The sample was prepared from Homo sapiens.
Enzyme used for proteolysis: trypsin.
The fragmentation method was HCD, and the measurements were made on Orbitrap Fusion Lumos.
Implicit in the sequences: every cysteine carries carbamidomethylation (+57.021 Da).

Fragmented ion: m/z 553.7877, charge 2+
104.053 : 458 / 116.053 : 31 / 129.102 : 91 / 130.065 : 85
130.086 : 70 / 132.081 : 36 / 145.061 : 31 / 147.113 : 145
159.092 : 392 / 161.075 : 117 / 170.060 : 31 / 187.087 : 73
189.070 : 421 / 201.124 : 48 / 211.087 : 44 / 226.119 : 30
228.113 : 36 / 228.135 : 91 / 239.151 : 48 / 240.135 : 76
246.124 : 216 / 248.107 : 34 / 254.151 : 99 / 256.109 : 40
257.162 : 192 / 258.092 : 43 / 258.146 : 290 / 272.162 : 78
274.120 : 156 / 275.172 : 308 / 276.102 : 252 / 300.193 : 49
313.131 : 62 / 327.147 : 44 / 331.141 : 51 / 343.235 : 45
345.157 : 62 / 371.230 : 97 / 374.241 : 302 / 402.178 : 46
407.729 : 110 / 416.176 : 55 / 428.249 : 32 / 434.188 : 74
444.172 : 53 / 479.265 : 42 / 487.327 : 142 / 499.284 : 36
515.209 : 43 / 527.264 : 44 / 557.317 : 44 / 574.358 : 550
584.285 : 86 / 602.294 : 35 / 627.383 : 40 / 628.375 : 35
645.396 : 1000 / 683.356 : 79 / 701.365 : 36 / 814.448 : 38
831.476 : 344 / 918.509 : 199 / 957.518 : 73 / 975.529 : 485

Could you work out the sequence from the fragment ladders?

The neutral mass is 1105.561 Da for the 2+ precursor at m/z 553.7877.

Stepping through the y ions from the C-terminus, beginning from water plus a proton (19.018):
y1 147.113: +128.095 = K
y2 275.172: +128.059 = Q
y3 374.241: +99.069 = V
y4 487.327: +113.086 = L/I
y5 574.358: +87.031 = S
y6 645.396: +71.038 = A
y7 831.476: +186.080 = W
y8 918.509: +87.033 = S
y9 975.529: +57.020 = G
Last y ion to MH+: 131.04 = M

Beginning at a proton (1.007), read the b ions from the N-terminus:
b2 189.070: +188.063 = maybe G + M, or S + T; order not shown
b3 276.102: +87.032 = S

The peptide assignment is MGSWASLVQK, for which the calculated mass is 1105.559 Da. The ladders do not distinguish L from I.

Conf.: 99%
Peak assignments: 104.053 (imm. M), 129.102 (y1-H2O), 130.086 (y1-NH3), 145.061 (internal GS), 147.113 (y1), 159.092 (imm. W), 161.075 (a2), 189.070 (b2), 201.124 (internal SL), 228.135 (internal VQ), 246.124 (internal SW-CO), 248.107 (a3), 254.151 (internal ASL-H2O), 256.109 (internal SW-H2O), 257.162 (y2-H2O), 258.092 (b3-H2O), 258.146 (y2-NH3), 272.162 (internal ASL), 274.120 (internal SW), 275.172 (y2), 276.102 (b3), 300.193 (internal SLV), 313.131 (internal GSW-H2O), 327.147 (internal SWA-H2O), 331.141 (internal GSW), 345.157 (internal SWA), 371.230 (internal ASLV), 374.241 (y3), 402.178 (internal GSWA), 407.729 (y7-NH3 2+), 428.249 (internal SLVQ), 444.172 (b4-H2O), 479.265 (y9-H2O 2+), 487.327 (y4), 515.209 (b5-H2O), 574.358 (y5), 627.383 (y6-H2O), 628.375 (y6-NH3), 645.396 (y6), 814.448 (y7-NH3), 831.476 (y7), 918.509 (y8), 957.518 (y9-H2O), 975.529 (y9)